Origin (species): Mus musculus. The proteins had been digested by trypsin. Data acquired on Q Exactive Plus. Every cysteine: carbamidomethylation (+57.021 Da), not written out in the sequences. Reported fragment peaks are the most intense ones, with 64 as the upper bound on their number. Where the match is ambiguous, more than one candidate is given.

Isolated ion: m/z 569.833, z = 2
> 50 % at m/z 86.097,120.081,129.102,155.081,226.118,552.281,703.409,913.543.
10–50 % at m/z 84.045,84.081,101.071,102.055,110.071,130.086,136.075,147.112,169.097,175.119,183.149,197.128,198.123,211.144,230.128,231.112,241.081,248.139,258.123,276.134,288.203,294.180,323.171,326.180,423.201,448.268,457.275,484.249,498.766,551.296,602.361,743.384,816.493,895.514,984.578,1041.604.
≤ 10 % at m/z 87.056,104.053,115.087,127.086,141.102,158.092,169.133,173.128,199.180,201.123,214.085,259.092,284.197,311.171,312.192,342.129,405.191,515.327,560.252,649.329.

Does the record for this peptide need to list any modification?
Nope.

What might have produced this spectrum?
PGAPLTSVQIR 0.99

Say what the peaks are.
84.045 = Q-17 immonium, 86.097 = L/I immonium, 101.071 = Q immonium, 127.086 = a2, 141.102 = int(AP-28), 155.081 = b2, 158.092 = y1-17, 169.097 = int(AP), 175.119 = y1, 183.149 = int(PL-28), 198.123 = a3, 211.144 = int(PL), 226.118 = b3, 288.203 = y2, 294.180 = int(PLT-18), 312.192 = int(PLT), 323.171 = b4, 448.268 = y8-18^2, 457.275 = y8^2, 515.327 = y4, 602.361 = y5, 703.409 = y6, 816.493 = y7, 913.543 = y8, 984.578 = y9, 1041.604 = y10

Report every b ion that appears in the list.
b2, b3 and b4.

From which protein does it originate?
Protein NEDD1 (Nedd1, P33215), residues 580 to 590.

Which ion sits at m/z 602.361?
The peak at m/z 602.361 is the ion y5, which here means the last 5 residues (SVQIR), charge 1+.

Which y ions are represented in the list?
y1, y2, y4, y5, y6, y7, y8, y9 and y10.